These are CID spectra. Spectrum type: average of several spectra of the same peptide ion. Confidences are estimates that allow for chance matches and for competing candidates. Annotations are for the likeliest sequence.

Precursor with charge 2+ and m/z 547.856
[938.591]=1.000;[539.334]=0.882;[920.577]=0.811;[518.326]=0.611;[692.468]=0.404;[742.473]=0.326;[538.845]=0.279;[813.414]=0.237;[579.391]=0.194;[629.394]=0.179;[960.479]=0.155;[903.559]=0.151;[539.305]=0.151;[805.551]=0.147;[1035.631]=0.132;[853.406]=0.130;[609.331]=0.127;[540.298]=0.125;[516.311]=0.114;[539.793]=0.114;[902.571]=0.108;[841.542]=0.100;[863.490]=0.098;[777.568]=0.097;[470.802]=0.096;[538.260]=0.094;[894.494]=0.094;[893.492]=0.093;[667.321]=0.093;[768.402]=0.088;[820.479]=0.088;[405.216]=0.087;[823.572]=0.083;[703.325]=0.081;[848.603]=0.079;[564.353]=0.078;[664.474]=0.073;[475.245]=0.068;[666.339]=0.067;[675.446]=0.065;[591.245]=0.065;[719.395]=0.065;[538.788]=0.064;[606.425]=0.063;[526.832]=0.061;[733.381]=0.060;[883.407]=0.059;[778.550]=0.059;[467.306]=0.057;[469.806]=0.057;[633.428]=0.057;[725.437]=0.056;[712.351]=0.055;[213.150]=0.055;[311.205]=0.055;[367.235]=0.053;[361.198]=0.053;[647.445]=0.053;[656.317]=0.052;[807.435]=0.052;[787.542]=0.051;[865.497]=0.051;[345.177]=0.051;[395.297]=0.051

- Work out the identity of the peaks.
  516.311: y4
629.394: y5 +L
742.473: y6 +I
841.542: y7 +V
938.591: y8 +P
469.806: y8++
579.391: b5
692.468: b6 +L
805.551: b7 +L
920.577: b8 +D
725.437: y6-NH3
675.446: b6-NH3
787.542: b7-H2O
902.571: b8-H2O
903.559: b8-NH3
664.474: a6
777.568: a7
538.845: prec-H2O++
539.334: prec-NH3++

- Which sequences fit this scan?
  RPVILLLDR
Probability: 99%